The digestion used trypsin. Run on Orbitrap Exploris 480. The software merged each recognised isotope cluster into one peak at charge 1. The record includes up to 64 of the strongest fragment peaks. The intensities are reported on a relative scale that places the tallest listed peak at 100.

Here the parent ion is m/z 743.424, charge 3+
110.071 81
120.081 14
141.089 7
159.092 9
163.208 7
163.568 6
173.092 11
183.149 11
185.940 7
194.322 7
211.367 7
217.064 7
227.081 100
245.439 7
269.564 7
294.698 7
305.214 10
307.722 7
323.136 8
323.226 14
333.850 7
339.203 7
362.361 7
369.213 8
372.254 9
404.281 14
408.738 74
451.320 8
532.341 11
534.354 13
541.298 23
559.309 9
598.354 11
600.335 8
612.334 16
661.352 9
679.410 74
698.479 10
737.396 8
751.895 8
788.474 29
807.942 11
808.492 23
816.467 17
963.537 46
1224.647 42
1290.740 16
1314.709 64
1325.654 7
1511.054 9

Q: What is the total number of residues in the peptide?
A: The peptide is 14 residues long.

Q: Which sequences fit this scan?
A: (tmtpro)-VAGFHFFNPVPLM(ox)K(tmtpro)
Confidence in the match: very strong

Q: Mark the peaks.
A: 110.07 (imm(H)), 120.08 (imm(F)), 305.21 (tag ion), 404.28 (b1), 408.74 (b5++), 451.32 (y1), 532.34 (b3), 534.35 (y2-CH4SO), 598.35 (y2), 661.35 (b9++), 679.41 (b4), 788.47 (a5), 808.49 (y4), 816.47 (b5), 963.54 (b6), 1224.65 (b8)

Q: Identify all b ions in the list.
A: b1, b3, b4, b5, b6, b8 and b9.

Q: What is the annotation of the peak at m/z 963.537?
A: The m/z 963.537 peak is b6, meaning the first 6 residues (VAGFHF), charge 1+.